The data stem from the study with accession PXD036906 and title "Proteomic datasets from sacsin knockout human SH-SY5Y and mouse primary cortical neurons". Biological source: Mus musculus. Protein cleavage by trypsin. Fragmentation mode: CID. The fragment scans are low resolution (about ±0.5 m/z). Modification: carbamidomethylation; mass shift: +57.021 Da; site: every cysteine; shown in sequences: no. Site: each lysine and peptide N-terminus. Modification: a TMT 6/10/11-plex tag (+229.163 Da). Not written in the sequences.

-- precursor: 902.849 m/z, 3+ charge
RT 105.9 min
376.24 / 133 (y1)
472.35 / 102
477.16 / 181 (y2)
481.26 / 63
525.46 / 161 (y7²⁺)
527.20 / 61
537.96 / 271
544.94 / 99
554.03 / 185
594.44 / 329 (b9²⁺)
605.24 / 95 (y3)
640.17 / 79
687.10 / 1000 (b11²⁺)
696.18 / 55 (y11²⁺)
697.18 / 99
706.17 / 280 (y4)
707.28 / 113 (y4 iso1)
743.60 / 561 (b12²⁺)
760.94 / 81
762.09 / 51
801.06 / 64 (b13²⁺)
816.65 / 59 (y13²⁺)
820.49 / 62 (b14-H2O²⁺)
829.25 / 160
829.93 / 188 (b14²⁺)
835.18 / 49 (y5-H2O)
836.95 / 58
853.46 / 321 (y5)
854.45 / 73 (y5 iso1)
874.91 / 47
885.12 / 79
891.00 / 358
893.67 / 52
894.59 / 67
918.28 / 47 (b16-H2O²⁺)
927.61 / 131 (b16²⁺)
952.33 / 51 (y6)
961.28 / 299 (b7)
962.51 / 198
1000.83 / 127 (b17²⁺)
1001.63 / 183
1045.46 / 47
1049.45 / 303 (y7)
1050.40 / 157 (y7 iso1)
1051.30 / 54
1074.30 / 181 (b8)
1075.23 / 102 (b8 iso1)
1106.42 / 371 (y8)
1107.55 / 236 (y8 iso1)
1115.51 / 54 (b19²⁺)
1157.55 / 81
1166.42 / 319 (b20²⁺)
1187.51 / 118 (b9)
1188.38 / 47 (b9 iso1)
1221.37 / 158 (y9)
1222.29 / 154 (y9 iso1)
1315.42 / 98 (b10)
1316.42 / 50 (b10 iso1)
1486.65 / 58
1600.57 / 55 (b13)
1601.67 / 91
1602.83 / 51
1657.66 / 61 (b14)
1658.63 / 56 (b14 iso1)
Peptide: STTELTVILQGLDGPVFTQTK
ID confidence: very high, 99%
Could also be: none
Mods: only the fixed ones
Chemical formula: C116[13C]8H206N26[15N]2O38
Monoisotopic mass: 2705.5257 Da
Cleavages seen: 14 of 20
Protein: Protocadherin Fat 4 (Fat4, Q2PZL6)
Observed mass: 2705.525 Da
Residues the ladder does not order: S1-V7